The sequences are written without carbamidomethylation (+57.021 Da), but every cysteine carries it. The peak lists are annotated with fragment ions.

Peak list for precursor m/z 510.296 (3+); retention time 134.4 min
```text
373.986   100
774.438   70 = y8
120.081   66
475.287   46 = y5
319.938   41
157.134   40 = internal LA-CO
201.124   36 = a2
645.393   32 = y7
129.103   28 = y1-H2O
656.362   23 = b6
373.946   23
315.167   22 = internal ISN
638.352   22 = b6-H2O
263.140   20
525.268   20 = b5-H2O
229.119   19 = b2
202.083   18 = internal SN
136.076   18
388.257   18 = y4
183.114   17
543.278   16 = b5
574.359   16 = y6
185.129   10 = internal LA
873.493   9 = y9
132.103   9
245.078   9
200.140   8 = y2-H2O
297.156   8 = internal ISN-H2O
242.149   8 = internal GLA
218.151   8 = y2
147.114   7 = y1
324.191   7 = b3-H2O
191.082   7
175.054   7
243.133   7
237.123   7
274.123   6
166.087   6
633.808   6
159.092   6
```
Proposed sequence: EVISNIVEAVSGLAK, 99%
PTMs: none
Matched intensity: 58%
Protein match: Ribosomal L1 domain-containing protein 1 (NEMVEDRAFT_v1g83837, A7RJT6)
Observed mass: 1527.866 Da

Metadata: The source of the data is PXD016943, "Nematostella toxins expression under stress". The material is from Nematostella vectensis. Sample details: material: whole polyps (3 females pooled); strain: North Carolina population; treatment: control (20 °C, normal conditions). The peptides result from digestion with trypsin. MS/MS on Q Exactive, fragmentation by HCD.